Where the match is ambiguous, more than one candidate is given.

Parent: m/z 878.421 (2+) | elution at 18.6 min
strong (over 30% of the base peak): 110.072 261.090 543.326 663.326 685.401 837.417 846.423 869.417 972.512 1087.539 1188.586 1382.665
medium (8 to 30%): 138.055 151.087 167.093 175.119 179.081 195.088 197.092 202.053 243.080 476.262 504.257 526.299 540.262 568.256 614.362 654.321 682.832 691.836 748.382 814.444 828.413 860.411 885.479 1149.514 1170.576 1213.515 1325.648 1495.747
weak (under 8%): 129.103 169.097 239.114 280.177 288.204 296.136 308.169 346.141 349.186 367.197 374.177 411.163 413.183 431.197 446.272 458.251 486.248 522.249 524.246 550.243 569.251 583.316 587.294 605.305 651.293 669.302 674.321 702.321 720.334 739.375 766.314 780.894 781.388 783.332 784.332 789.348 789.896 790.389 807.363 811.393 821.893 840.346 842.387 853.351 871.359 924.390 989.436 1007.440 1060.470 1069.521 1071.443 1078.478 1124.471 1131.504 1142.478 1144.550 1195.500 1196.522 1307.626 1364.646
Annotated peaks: 175.119: y1 | 288.204: y2 | 446.272: y4 | 543.326: y5 | 614.362: y6 | 685.401: y7 | 814.444: y8 | 885.479: y9 | 972.512: y10 | 1087.539: y11 | 1188.586: y12 | 1325.648: y13 | 663.326: y13++ | 1382.665: y14 | 691.836: y14++ | 1495.747: y15 | 748.382: y15++ | 821.893: y16++ | 261.090: b2 | 374.177: b3 | 431.197: b4 | 568.256: b5 | 669.302: b6 | 784.332: b7 | 871.359: b8 | 1071.443: b10 | 1142.478: b11 | 1213.515: b12 | 526.299: y5-NH3 | 1069.521: y11-H2O | 1170.576: y12-H2O | 1307.626: y13-H2O | 654.321: y13-H2O++ | 1364.646: y14-H2O | 682.832: y14-H2O++ | 739.375: y15-H2O++ | 789.896: y16-CH4SO++ | 197.092: b2-CH4SO | 243.080: b2-H2O | 367.197: b4-CH4SO | 413.183: b4-H2O | 504.257: b5-CH4SO | 550.243: b5-H2O | 605.305: b6-CH4SO | 651.293: b6-H2O | 720.334: b7-CH4SO | 766.314: b7-H2O | 807.363: b8-CH4SO | 853.351: b8-H2O | 924.390: b9-H2O | 1007.440: b10-CH4SO | 1078.478: b11-CH4SO | 1124.471: b11-H2O | 1149.514: b12-CH4SO | 1195.500: b12-H2O | 540.262: a5 | 846.423: precursor-CH4SO++ | 869.417: precursor-H2O++ | 167.093: int GH-CO | 169.097: int AP | 195.088: int GH | 239.114: int HT | 296.136: int GHT | 411.163: int GHTD | 110.072: immonium H
Candidate peptides:
#1 (ac)-AM(ox)IGHTDSAEAAPGTIR | 80%
#2 other | 20%
Precursor neutral mass: 1754.827 Da

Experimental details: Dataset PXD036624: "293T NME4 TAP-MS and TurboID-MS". The sample is from Homo sapiens. The sample: strain: HEK293T; material: cells; treatment: bait: NME4. Proteolysis: trypsin. Instrument: Q Exactive HF, HCD.